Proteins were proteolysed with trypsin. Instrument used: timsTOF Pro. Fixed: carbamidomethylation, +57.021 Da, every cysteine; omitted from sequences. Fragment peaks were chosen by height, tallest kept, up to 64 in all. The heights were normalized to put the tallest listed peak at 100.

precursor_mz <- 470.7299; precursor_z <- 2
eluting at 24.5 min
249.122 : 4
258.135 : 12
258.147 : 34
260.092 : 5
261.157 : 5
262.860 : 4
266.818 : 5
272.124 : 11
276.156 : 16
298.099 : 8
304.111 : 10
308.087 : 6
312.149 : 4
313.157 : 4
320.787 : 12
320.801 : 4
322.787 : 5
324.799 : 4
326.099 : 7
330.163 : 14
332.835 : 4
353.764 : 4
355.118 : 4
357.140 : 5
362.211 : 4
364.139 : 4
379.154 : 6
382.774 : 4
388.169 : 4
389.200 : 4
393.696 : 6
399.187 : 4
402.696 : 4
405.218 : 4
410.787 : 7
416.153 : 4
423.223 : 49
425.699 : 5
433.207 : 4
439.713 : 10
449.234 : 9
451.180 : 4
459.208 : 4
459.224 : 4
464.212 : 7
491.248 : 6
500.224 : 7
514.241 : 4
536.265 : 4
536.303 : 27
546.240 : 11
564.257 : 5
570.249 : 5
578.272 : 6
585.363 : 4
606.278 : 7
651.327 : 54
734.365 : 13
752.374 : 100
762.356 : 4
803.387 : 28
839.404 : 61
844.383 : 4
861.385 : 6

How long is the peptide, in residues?
The peptide has 8 residues.

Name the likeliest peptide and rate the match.
TSTDIFEK (confident, 99%)

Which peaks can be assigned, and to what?
258.147 y2-H2O, 261.157 int(IF), 272.124 b3-H2O, 276.156 y2, 304.111 int(STD), 330.163 int(TDI), 423.223 y3, 500.224 b5-H2O, 536.303 y4, 651.327 y5, 734.365 y6-H2O, 752.374 y6, 839.404 y7

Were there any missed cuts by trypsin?
No missed cleavages.

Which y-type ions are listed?
y2, y3, y4, y5, y6 and y7.

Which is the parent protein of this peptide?
NACHT, LRR and PYD domains-containing protein 5 (NLRP5, Q647I9), residues 74 to 81.